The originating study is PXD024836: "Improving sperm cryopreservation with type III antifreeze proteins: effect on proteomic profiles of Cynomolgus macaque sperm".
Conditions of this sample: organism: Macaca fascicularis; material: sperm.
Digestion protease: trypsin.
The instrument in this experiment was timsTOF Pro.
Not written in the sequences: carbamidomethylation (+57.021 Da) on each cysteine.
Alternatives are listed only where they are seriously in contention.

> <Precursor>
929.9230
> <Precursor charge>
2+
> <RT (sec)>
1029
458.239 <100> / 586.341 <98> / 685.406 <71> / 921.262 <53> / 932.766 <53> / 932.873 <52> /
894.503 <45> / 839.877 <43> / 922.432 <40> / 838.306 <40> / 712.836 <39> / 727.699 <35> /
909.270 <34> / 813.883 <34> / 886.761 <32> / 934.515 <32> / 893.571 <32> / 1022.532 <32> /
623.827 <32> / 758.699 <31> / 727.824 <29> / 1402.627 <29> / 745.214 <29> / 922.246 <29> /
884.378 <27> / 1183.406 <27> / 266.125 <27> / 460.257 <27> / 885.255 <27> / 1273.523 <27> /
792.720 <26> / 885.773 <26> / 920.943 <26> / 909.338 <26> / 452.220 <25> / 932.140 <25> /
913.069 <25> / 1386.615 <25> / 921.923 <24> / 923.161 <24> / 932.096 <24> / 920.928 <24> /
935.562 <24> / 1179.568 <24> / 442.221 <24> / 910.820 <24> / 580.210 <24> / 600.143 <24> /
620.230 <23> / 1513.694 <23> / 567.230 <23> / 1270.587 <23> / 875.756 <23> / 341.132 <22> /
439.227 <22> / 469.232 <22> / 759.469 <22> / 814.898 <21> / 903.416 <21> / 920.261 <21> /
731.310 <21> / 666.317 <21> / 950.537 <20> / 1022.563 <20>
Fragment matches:
* 458.239 = y3 +PWR
* 586.341 = y4 +K
* 685.406 = y5 +V
* 950.537 = y8 +GHA
* 712.836 = y12^2
* 813.883 = y14^2 +TT
* 838.306 = b7
* 909.338 = b8 +A
* 1273.523 = b12
* 623.827 = y11-H2O^2
* 920.928 = p-H2O^2
Interpretation: MTTTCQDAGHAVKPWR, probability 0.70
Measured neutral mass: 1857.831 Da